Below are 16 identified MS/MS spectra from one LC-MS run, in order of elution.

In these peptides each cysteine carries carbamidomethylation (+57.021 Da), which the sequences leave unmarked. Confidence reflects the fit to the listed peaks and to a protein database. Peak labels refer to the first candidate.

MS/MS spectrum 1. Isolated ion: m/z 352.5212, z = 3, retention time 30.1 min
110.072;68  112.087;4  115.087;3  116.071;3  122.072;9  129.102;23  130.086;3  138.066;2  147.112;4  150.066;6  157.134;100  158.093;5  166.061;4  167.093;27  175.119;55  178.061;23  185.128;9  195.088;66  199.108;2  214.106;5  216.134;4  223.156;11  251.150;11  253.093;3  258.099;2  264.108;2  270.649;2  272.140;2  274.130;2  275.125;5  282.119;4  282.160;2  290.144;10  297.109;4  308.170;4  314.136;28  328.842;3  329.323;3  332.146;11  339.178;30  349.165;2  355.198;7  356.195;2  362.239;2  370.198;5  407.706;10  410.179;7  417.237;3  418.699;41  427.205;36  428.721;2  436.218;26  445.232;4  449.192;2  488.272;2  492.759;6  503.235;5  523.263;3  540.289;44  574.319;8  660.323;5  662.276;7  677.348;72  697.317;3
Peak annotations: y1 175.119; y2 290.144; y3 427.205; y3(2+) 214.106; y4 540.289; y4(2+) 270.649; y5 677.348; y5(2+) 339.178; y6(2+) 407.706; y6(3+) 272.140; y7(2+) 436.218; y8(2+) 492.759; y8(3+) 328.842; b2 185.128; y1-NH3 158.093; y3-NH3 410.179; y4-NH3 523.263; y5-NH3 660.323; a2 157.134; int. GH-CO 167.093; int. GH 195.088; int. HI-CO 223.156; int. HI 251.150; int. HD 253.093; int. HH 275.125; int. IGH 308.170; int. GHH 332.146; int. IGHH 445.232; int. HIHD 503.235; immonium H 110.072; immonium R-NH3 112.087
Peptide: AIGHHIHDR
Confidence in the match: 0.99

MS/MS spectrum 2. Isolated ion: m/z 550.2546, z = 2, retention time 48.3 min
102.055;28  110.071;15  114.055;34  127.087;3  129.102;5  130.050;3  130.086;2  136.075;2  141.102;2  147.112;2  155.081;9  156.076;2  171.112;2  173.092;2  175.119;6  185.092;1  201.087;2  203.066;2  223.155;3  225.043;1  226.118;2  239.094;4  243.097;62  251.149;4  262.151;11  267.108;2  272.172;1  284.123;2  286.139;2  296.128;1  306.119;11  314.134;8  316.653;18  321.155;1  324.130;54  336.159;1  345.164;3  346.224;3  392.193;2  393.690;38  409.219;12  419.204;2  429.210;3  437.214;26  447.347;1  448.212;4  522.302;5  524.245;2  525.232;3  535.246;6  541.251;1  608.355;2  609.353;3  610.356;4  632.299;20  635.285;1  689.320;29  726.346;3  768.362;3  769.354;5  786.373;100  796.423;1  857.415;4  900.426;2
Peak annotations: y1 175.119; y2 262.151; y4 448.212; y5 535.246; y6 632.299; y6(2+) 316.653; y7 689.320; y7(2+) 345.164; y8 786.373; y8(2+) 393.690; y9 857.415; y9(2+) 429.210; b1 114.055; b2 243.097; b3 314.134; y7-H2O(2+) 336.159; y8-H2O 768.362; a3 286.139; precursor-H2O(2+) 541.251; int. PG-CO 127.087; int. PG 155.081; int. EA-CO 173.092; int. PS 185.092; int. EA 201.087; int. APG 226.118; int. PGPSGE 525.232; immonium E 102.055
Peptide: [+42.0106]-AEAPGPSGESR
Confidence in the match: 0.99

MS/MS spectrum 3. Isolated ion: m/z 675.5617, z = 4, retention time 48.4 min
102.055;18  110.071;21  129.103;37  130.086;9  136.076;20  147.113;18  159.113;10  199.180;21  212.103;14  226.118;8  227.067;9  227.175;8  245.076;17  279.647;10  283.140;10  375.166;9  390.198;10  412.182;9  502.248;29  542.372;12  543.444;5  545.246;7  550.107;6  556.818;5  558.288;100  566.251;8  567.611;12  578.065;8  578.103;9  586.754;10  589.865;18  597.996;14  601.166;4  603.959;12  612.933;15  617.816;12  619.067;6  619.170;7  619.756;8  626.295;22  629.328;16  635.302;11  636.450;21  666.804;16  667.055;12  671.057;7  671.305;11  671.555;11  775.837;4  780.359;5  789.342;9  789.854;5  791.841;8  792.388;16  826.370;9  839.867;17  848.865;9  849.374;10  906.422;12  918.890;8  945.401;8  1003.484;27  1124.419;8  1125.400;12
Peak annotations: y1 147.113; y3 390.198; y5 558.288; y5(2+) 279.647; y6 629.328; y7 792.388; y8 906.422; y9 1003.484; y9(2+) 502.248; b2 245.076; b14(2+) 848.865; b14(3+) 566.251; y1-H2O 129.103; y1-NH3 130.086; y14-NH3(2+) 791.841; b2-H2O 227.067; b13-H2O(2+) 789.342; b14-H2O(2+) 839.867; a1 102.055; precursor-H2O(4+) 671.057; precursor-NH3(4+) 671.305; int. PN 212.103; int. PAN 283.140; int. PNY 375.166; int. PANE 412.182; immonium H 110.071; immonium Y 136.076; precursor-NH3(4+) iso1 671.555; b14(2+) iso1 849.374
Peptide: EDVNKQEEKNEDHTPNYAPANEK
Confidence in the match: 0.90

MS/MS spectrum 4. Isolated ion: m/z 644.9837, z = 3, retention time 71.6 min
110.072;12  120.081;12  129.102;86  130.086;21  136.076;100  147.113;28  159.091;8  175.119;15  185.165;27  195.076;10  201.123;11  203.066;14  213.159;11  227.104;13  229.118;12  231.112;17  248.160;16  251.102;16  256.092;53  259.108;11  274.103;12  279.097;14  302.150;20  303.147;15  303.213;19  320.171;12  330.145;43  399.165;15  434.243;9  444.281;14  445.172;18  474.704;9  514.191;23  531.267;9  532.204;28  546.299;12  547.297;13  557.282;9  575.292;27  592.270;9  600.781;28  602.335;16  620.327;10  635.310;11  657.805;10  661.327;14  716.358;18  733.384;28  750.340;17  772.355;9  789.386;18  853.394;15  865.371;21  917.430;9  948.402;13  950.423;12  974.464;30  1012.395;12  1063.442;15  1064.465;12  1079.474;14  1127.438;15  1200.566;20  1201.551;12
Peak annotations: y1 147.113; y2 303.213; y4 546.299; y5 661.327; y6 789.386; y7 917.430; y8 974.464; y10 1200.566; y10(2+) 600.781; y11(2+) 657.805; y14(2+) 853.394; b6 733.384; y1-H2O 129.102; y1-NH3 130.086; y6-NH3 772.355; y10-NH3(2+) 592.270; b6-NH3 716.358; immonium Y 136.076
Peptide: KVDLYNPEGQQDQDRK
Confidence in the match: 0.99

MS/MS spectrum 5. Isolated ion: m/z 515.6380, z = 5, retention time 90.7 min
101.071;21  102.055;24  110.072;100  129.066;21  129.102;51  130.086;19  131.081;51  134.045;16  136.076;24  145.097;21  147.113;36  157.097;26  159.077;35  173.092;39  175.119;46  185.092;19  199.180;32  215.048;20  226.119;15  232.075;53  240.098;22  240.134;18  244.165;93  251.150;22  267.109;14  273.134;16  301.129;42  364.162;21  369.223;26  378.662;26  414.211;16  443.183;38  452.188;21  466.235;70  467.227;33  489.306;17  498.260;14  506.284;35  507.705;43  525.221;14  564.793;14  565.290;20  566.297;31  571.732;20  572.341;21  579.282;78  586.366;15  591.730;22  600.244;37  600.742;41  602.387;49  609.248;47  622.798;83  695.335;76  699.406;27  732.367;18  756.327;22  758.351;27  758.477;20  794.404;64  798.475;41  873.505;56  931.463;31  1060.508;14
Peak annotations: y1 175.119; y3 467.227; y4 566.297; y5 695.335; y6 794.404; y7 931.463; y7(2+) 466.235; y8 1060.508; y9(2+) 579.282; y10(2+) 622.798; b4 452.188; b11(2+) 609.248; b2-H2O 240.098; b7-H2O(2+) 378.662; b8-H2O(2+) 443.183; b9-H2O(2+) 507.705; b10-H2O(2+) 571.732; b11-H2O(2+) 600.244; b11-NH3(2+) 600.742; a1 102.055; int. SP-CO 157.097; int. SP 185.092; int. EH 267.109; int. PEH 364.162; immonium Q 101.071; immonium H 110.072; immonium Y 136.076
Peptide: EQGHHGQEEQGLSPEHVEVYER
Confidence in the match: 0.99

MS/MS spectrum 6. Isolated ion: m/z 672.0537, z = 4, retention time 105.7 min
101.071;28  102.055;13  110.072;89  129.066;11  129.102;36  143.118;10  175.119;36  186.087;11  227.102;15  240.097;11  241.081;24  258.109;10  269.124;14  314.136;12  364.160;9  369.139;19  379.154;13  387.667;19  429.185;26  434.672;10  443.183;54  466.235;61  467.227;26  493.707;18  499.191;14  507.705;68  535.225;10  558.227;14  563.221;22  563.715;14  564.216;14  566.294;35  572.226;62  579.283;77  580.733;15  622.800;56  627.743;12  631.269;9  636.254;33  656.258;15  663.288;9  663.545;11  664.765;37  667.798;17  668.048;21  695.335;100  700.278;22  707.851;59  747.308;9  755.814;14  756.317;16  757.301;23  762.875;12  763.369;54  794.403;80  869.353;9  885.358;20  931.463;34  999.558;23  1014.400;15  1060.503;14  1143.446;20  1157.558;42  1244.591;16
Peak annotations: y1 175.119; y3 467.227; y4 566.294; y5 695.335; y6 794.403; y7 931.463; y7(2+) 466.235; y8 1060.503; y9 1157.558; y9(2+) 579.283; y10 1244.591; y10(2+) 622.800; y12(2+) 707.851; b2 241.081; b3 369.139; b5 563.221; b6 700.278; b7 757.301; b7(2+) 379.154; b8 885.358; b8(2+) 443.183; b9 1014.400; b9(2+) 507.705; b10 1143.446; b10(2+) 572.226; b11(2+) 636.254; b12(2+) 664.765; b17(3+) 631.269; y13-H2O(2+) 762.875; y13-NH3(2+) 763.369; b8-NH3(2+) 434.672; b9-NH3(2+) 499.191; b10-NH3(2+) 563.715; b11-NH3(2+) 627.743; b12-NH3(2+) 656.258; b14-H2O(2+) 755.814; b14-NH3(2+) 756.317; b16-NH3(2+) 869.353; a5 535.225; precursor-NH3(4+) 667.798; int. QG 186.087; int. PE 227.102; int. EQ-H2O 240.097; int. EQ 258.109; int. SPE 314.136; int. PEH 364.160; immonium Q 101.071; immonium E 102.055; immonium H 110.072; b10-NH3(2+) iso1 564.216; precursor-NH3(4+) iso1 668.048
Peptide: [-17.0265]-QEQGHHGQEEQGLSPEHVEVYER
Confidence in the match: 0.99

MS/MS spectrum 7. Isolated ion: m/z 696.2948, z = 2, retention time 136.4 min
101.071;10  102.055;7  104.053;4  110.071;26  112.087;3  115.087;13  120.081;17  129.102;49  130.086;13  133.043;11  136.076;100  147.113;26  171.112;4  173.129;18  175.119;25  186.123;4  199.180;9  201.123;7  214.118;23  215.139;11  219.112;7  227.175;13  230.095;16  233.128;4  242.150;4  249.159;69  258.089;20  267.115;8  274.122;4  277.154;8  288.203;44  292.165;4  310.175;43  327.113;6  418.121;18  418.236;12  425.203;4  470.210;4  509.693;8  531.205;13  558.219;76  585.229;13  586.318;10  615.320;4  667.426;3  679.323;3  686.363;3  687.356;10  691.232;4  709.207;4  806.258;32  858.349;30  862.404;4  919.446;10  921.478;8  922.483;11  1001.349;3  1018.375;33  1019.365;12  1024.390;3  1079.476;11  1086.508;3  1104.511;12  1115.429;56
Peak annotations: y1 147.113; y2 310.175; y3 425.203; y4 585.229; y6 858.349; y7 1018.375; y7(2+) 509.693; y8 1115.429; y8(2+) 558.219; b2 277.154; y1-H2O 129.102; y1-NH3 130.086; y2-H2O 292.165; y7-NH3 1001.349; a2 249.159; int. PC-CO 230.095; int. PC 258.089; int. CL 274.122; int. PCC 418.121; int. PCCL 531.205; int. PCCLC 691.232; int. PCCLCD 806.258; immonium C(cam) 133.043; immonium Y 136.076
Peptide: LYPCCLCDYK
Confidence in the match: 0.99

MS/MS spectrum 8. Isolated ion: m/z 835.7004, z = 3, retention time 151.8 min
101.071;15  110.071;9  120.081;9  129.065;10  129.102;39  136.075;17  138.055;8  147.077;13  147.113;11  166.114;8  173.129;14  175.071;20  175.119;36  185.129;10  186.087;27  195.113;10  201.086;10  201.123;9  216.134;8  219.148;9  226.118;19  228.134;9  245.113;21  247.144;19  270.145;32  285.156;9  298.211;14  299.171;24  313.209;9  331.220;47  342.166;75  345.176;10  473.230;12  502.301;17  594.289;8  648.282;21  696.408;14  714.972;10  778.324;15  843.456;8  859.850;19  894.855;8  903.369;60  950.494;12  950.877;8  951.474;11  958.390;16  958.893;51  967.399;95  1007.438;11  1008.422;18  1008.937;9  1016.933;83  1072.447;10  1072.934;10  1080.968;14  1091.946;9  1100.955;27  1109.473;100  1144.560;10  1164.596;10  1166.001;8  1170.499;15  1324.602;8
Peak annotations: y1 175.119; y2 331.220; y2(2+) 166.114; y10(2+) 648.282; y12(2+) 778.324; y13(2+) 859.850; y14(2+) 903.369; y15(2+) 967.399; y16(2+) 1016.933; y17(2+) 1080.968; y18(2+) 1109.473; b2 175.071; b4 345.176; b20(2+) 1166.001; y2-H2O 313.209; y14-NH3(2+) 894.855; y15-H2O(2+) 958.390; y15-NH3(2+) 958.893; y16-NH3(2+) 1008.422; y17-NH3(2+) 1072.447; y18-NH3(2+) 1100.955; b3-H2O 270.145; a2 147.077; int. SI-CO 173.129; int. GQ 186.087; int. SI 201.123; int. QV 228.134; int. GQV 285.156; int. IGQ 299.171; immonium Q 101.071; immonium H 110.071; immonium Y 136.075
Peptide: SSIGQVQSYMEHYCNSSTDRR
Confidence in the match: 0.99

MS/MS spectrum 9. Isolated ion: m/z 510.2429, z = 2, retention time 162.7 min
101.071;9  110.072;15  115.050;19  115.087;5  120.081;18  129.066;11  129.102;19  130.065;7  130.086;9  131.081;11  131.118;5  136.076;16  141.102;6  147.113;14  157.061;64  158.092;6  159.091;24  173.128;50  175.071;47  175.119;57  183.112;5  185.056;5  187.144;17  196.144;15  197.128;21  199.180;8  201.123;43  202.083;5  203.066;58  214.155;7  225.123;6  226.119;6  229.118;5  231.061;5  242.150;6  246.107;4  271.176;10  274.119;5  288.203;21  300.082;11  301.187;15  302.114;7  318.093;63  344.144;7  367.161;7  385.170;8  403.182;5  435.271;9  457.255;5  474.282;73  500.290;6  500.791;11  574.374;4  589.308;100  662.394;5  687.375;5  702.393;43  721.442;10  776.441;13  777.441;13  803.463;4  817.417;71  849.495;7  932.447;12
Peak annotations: y1 175.119; y2 288.203; y3 474.282; y4 589.308; y5 702.393; y6 817.417; y7 932.447; b2 203.066; b3 318.093; y1-NH3 158.092; y2-NH3 271.176; y3-NH3 457.255; b2-H2O 185.056; b3-H2O 300.082; a2 175.071; int. DI-CO 201.123; int. DI 229.118; int. DD 231.061; int. DW-CO 274.119; int. DW 302.114; int. DDI 344.144; immonium W 159.091
Peptide: SDDIDWLR
Confidence in the match: 0.99

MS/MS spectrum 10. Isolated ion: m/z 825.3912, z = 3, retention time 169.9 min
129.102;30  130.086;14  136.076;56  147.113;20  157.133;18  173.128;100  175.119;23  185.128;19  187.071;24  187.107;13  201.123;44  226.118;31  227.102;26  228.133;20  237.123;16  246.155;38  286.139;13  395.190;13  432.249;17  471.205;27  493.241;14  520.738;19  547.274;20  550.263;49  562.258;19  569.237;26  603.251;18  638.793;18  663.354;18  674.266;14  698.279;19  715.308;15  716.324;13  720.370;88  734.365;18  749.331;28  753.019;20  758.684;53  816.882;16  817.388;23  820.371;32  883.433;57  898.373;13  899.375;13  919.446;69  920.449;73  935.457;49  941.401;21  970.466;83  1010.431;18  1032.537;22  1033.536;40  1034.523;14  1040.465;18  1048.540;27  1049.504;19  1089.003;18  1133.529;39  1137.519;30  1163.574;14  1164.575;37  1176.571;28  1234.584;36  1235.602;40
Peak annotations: y1 147.113; y4 493.241; y5 550.263; y6 663.354; y7 720.370; y8 883.433; y9 970.466; y10 1133.529; y11 1234.584; y18(2+) 1040.465; y19(2+) 1089.003; y20(2+) 1137.519; y20(3+) 758.684; b2 201.123; y1-H2O 129.102; y1-NH3 130.086; y13-NH3(2+) 716.324; b10-H2O(2+) 562.258; a2 173.128; int. GLG 228.133; int. PPCVD 569.237; int. PPCVDE 698.279; immonium Y 136.076
Peptide: SLPPCVDEKDVTYSYGLGSCVK
Confidence in the match: 0.99

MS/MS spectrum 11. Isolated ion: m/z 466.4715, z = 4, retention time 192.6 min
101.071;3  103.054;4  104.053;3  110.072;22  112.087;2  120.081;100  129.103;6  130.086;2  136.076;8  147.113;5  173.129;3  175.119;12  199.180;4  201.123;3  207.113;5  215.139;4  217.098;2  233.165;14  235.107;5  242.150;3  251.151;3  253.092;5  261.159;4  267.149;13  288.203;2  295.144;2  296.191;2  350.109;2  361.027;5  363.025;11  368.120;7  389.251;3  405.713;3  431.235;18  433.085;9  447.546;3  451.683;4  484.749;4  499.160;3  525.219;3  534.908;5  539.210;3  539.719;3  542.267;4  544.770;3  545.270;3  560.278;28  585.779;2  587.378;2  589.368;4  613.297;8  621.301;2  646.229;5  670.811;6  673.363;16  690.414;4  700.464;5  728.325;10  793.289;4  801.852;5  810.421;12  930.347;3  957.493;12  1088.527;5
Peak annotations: y1 175.119; y4 431.235; y5 560.278; y6 673.363; y7 810.421; y7(2+) 405.713; y8 957.493; y9 1088.527; y9(2+) 544.770; y10(2+) 613.297; y11(2+) 670.811; y11(3+) 447.546; y12(2+) 728.325; y13(2+) 801.852; y13(3+) 534.908; b2 261.159; y5-H2O 542.267; a2 233.165; int. HI 251.151; int. DH 253.092; int. FF-CO 267.149; int. FF 295.144; int. DDH 368.120; int. DDHM 499.160; immonium Q 101.071; immonium M 104.053; immonium H 110.072; immonium R-NH3 112.087; immonium F 120.081; y9(2+) iso1 545.270
Peptide: IFFDDHMFHIEGAQR
Confidence in the match: 0.99

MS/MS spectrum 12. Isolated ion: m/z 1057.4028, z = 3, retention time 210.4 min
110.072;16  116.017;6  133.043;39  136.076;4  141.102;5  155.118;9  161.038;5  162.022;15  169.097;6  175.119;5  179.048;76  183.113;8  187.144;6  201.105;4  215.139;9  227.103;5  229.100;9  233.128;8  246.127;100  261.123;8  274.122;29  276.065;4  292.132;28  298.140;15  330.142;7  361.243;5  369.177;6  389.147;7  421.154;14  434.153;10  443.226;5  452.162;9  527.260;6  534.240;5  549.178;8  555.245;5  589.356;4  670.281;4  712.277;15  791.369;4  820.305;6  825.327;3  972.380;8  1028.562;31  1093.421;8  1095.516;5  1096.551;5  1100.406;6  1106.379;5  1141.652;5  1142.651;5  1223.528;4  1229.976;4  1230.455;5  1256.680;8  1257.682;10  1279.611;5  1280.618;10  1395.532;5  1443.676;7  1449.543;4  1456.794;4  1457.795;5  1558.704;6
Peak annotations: y1 179.048; y2 292.132; y3 452.162; y5 712.277; b2 274.122; b3 434.153; b4 549.178; b6 825.327; b8 1093.421; y1-H2O 161.038; y12-H2O(2+) 820.305; a1 133.043; a2 246.127; int. PY-CO 233.128; int. PY 261.123; int. CD 276.065; int. LCD 389.147; int. PYC 421.154; int. PYCL 534.240; immonium H 110.072; immonium Y 136.076
Peptide: CLCDLYMHPYCCCDLHPYPYCLC
Confidence in the match: 0.90

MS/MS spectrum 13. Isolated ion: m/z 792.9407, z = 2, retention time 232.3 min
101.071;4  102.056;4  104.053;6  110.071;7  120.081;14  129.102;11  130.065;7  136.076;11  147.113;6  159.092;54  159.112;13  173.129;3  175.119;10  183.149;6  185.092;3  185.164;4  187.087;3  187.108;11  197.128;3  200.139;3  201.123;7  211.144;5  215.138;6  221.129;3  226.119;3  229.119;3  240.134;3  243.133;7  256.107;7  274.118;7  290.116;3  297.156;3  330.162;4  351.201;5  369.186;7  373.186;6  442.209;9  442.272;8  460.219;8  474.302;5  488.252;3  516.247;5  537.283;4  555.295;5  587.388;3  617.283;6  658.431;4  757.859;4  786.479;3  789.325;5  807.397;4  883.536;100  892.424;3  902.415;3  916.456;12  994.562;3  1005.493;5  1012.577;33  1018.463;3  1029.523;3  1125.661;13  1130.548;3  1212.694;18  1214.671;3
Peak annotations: y1 175.119; y4 474.302; y5 587.388; y6 658.431; y7 786.479; y8 883.536; y8(2+) 442.272; y9 1012.577; y10 1125.661; y11 1212.694; b2 187.108; b3 373.186; b4 460.219; y9-H2O 994.562; b4-H2O 442.209; b5-H2O 555.295; a2 159.112; int. SL-CO 173.129; int. SL 201.123; int. LE-CO 215.138; int. PQ 226.119; int. LE 243.133; int. WS-H2O 256.107; int. WS 274.118; int. PQA 297.156; int. WSLE 516.247; immonium Q 101.071; immonium E 102.056; immonium W 159.092
Peptide: SVWSLEPQALSVLR
Confidence in the match: 0.99

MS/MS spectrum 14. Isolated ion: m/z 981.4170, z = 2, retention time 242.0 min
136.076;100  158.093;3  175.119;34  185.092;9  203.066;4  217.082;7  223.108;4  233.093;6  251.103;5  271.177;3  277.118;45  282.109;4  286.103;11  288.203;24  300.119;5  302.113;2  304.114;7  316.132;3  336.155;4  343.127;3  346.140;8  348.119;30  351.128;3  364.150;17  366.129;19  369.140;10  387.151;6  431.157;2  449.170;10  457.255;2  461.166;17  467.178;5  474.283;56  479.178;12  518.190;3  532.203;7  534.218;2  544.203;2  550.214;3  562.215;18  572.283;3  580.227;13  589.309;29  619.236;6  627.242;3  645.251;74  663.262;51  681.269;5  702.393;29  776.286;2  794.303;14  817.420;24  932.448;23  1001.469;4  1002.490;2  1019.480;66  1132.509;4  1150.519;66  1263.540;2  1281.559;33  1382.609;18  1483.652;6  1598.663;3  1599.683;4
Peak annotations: y1 175.119; y2 288.203; y3 474.283; y4 589.309; y5 702.393; y6 817.420; y7 932.448; y8 1019.480; y9 1150.519; y10 1281.559; y11 1382.609; y12 1483.652; b2 277.118; b3 364.150; b4 479.178; b5 580.227; b6 681.269; y1-NH3 158.093; y2-NH3 271.177; y3-NH3 457.255; y4-NH3 572.283; y8-H2O 1001.469; y9-H2O 1132.509; y10-H2O 1263.540; b3-H2O 346.140; b4-H2O 461.166; b5-H2O 562.215; b6-H2O 663.262; b7-H2O 794.303; a3 336.155; int. SD 203.066; int. DT 217.082; int. YS-CO 223.108; int. YS-H2O 233.093; int. YS 251.103; int. SDT-H2O 286.103; int. DW 302.113; int. SDT 304.114; int. YSD-H2O 348.119; int. YSD 366.129; int. DTTM 449.170; int. YSDT 467.178; immonium Y 136.076
Peptide: [+42.0106]-AYSDTTMMSDDIDWLR
Confidence in the match: 0.99

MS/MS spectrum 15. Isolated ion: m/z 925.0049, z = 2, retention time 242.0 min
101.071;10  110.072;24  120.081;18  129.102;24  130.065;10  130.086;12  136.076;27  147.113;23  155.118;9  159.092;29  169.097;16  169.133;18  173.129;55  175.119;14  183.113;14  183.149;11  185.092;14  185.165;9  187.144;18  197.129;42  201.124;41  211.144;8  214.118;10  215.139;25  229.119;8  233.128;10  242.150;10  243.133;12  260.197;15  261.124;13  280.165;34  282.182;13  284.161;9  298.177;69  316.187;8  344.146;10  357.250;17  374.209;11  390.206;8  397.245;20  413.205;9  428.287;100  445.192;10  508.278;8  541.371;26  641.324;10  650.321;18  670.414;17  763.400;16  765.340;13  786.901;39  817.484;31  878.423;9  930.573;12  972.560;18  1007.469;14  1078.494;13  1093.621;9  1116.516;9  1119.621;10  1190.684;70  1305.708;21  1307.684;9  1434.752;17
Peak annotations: y1 147.113; y2 260.197; y4 428.287; y5 541.371; y6 670.414; y7 817.484; y8 930.573; y9 1093.621; y10 1190.684; y11 1305.708; y12 1434.752; b2 215.139; b3 316.187; y1-H2O 129.102; y1-NH3 130.086; b2-H2O 197.129; b3-H2O 298.177; b4-H2O 397.245; a2 187.144; int. PA 169.097; int. TV-CO 173.129; int. TV-H2O 183.113; int. LP-CO 183.149; int. TV 201.124; int. LP 211.144; int. VE 229.119; int. PY-CO 233.128; int. EL 243.133; int. PY 261.124; int. LPA 282.182; int. VED 344.146; int. PYL 374.209; int. LFE 390.206; int. TVED 445.192; int. PYLFE 650.321; int. PYLFEL 763.400; immonium F 120.081; immonium Y 136.076
Peptide: LTTVEDPYLFELPALK
Confidence in the match: 0.99

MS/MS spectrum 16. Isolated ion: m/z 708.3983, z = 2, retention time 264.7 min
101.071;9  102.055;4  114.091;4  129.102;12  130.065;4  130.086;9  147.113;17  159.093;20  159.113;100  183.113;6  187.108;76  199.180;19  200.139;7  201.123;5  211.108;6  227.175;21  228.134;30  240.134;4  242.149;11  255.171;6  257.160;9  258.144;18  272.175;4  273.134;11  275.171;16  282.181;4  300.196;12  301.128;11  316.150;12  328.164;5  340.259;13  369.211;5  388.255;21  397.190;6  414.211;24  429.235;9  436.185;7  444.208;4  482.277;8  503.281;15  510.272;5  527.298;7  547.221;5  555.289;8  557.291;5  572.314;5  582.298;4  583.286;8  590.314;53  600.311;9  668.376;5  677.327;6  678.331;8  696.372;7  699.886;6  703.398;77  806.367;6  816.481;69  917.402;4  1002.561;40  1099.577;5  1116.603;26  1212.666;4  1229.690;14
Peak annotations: y1 147.113; y2 275.171; y3 388.255; y4 503.281; y5 590.314; y6 703.398; y7 816.481; y8 1002.561; y9 1116.603; y10 1229.690; b2 187.108; b5 600.311; y1-H2O 129.102; y1-NH3 130.086; y2-H2O 257.160; y2-NH3 258.144; y9-NH3 1099.577; y10-NH3 1212.666; b3-H2O 282.181; b5-H2O 582.298; b5-NH3 583.286; b6-NH3 696.372; a2 159.113; a5 572.314; precursor-NH3(2+) 699.886; int. LS-H2O 183.113; int. LL-CO 199.180; int. LN-CO 200.139; int. LS 201.123; int. LL 227.175; int. LN 228.134; int. LQ 242.149; int. NW-CO 273.134; int. NW 301.128; int. LSD 316.150; int. LNW 414.211; int. LLSD 429.235; int. SDLQ 444.208; int. LNWL 527.298; immonium Q 101.071; immonium W 159.093
Peptide: SVLNWLLSDLQK
Confidence in the match: 0.99

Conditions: The sample comes from Homo sapiens. The sample: material: ejaculated spermatozoa. The peptide ions were fragmented by HCD.